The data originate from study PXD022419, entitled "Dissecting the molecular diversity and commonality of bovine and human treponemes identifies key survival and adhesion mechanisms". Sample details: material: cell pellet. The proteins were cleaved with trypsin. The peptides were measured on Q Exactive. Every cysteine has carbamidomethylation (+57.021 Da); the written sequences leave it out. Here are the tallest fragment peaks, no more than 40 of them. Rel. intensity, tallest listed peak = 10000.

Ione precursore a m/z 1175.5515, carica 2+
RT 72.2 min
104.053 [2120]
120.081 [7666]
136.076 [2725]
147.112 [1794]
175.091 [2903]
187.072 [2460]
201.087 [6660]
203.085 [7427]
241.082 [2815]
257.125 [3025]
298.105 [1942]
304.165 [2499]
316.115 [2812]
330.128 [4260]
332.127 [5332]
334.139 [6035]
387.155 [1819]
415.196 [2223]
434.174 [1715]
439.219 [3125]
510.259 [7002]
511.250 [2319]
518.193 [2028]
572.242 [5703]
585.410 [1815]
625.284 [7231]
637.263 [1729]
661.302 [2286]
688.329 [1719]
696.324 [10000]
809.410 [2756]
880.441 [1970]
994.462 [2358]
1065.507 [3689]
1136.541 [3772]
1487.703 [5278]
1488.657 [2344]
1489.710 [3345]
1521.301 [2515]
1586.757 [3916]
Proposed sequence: MAEEGFVVSTYAANAIADAYEK [0.99]
Precursor mass error: +2.1 ppm | Matched intensity: 76% | Cleavages seen: 14 of 21 | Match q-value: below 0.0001 | Source protein: Glutathione hydrolase proenzyme (ggt, A0A0B7GPJ9) | Position in protein: 194-215 | Order not shown by the fragments: M1-A2, E4-G5, F6-V7, S9-Y11, A13-N14, Y20-E21
Assigned peaks:
  104.053 Imm-M
  120.081 Imm-F
  136.076 Imm-Y
  147.112 y1+
  175.091 a2+
  187.072 internal EG
  201.087 internal AE
  203.085 b2+
  257.125 internal AAN
  298.105 internal EEG-H2O
  304.165 internal GFV
  316.115 internal EEG
  330.128 internal AEE
  332.127 b3+
  334.139 internal EGF
  439.219 y3+
  510.259 y4+
  518.193 b5+
  625.284 y5+
  696.324 y6+
  809.410 y7+
  880.441 y8+
  1065.507 y10+
  1136.541 y11+
  1487.703 y14+
  1586.757 y15+